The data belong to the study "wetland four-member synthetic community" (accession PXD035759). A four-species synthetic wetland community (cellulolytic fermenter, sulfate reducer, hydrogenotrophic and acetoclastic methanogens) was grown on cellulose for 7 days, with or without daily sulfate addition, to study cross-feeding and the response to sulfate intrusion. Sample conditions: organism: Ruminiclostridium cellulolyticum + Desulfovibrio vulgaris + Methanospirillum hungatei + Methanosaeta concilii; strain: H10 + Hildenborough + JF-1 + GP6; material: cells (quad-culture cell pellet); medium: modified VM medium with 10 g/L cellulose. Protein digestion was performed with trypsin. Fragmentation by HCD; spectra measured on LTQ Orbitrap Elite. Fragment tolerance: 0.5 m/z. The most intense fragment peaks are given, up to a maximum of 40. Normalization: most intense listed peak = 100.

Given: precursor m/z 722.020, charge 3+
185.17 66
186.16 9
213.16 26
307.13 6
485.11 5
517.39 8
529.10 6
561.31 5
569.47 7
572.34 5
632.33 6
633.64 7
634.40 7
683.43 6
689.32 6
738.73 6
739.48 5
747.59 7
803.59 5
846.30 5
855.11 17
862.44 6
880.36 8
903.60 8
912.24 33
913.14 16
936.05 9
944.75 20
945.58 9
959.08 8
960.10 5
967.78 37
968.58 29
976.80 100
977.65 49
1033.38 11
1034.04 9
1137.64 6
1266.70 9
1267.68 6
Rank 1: VIENSQQVEQM(ox)TEDLKEK
Chance of being right: 99%
Also possible: none close
Modifications: oxidation on M11
Elemental formula: C89H150N24O36S
Intensity explained: 63%
Bond coverage: 10 of 17
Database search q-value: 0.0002
Protein match: Methyl-accepting chemotaxis sensory transducer (Ccel_0496, B8I6I6)
Protein positions: 117-134
Species: Ruminiclostridium cellulolyticum
Precursor neutral mass: 2163.038 Da
Stretches of unproven order: S5-Q6, Q7-V8, E9-M11, T12-E13, L15-K16, E17-K18
Identified fragments: y16²⁺ 976.80, a2 185.17, y16-H2O²⁺ 967.78, y15²⁺ 912.24, b2 213.16, b16²⁺ 944.75, y14²⁺ 855.11, y17²⁺ 1033.38, y10 1266.70, b16-H2O²⁺ 936.05, b8-H2O 880.36, y4 517.39, y12²⁺ 747.59, y17³⁺ 689.32, y7 862.44, y10 M+1 1267.68, y5 632.33